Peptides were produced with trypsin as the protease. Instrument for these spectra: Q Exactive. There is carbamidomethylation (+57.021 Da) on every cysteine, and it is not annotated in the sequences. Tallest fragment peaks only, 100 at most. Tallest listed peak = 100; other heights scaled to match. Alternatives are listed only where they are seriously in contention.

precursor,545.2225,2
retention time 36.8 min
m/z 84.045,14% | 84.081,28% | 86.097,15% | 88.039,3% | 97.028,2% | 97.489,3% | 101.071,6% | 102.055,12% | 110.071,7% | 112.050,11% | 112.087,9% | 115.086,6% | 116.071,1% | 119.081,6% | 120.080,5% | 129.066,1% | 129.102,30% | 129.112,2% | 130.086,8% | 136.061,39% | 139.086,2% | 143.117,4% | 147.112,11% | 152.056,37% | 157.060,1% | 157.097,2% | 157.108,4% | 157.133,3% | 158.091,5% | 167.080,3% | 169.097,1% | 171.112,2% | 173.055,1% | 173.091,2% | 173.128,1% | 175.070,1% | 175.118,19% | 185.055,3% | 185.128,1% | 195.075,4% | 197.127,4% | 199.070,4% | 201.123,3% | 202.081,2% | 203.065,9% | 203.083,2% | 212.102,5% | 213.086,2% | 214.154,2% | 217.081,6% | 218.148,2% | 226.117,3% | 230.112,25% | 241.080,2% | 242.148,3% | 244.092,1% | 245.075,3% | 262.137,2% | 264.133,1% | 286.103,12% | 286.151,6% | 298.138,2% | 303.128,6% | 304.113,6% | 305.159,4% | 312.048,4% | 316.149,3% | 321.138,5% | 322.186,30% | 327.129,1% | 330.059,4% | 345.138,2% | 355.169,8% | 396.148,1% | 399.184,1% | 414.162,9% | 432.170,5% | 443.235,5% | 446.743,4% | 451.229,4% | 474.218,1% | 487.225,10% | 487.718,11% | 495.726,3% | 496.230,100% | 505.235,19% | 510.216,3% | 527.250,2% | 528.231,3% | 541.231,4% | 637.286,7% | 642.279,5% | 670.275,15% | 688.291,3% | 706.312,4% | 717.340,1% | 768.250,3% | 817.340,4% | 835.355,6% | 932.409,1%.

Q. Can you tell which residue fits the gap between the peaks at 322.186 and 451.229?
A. The match is glutamate (E): gap 129.043, residue mass 129.043.

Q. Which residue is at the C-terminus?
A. R = arginine.

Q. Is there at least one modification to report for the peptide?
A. Yes, this peptide has phosphorylation on S3.

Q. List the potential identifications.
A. RES(+79.97)GEEFR [very strong]

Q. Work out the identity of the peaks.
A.
* 84.045 = imm E-H2O
* 102.055 = imm E
* 112.087 = imm R-NH3
* 120.080 = imm F
* 129.112 = a1+
* 157.108 = y1-H2O+
* 158.091 = y1-NH3+
* 175.118 = y1+
* 286.151 = b2+
* 305.159 = y2-NH3+
* 322.186 = y2+
* 355.169 = b3-H3PO4+
* 451.229 = y3+
* 496.230 = p-H3PO4++
* 541.231 = b5-H3PO4+
* 637.286 = y5+
* 670.275 = b6-H3PO4+
* 706.312 = y6-H3PO4+
* 768.250 = b6+
* 817.340 = b7-H3PO4+
* 835.355 = y7-H3PO4+

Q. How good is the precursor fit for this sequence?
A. Error +1.5 ppm vs. calculated m/z 545.2217.

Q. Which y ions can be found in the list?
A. y1, y2, y3 and y5.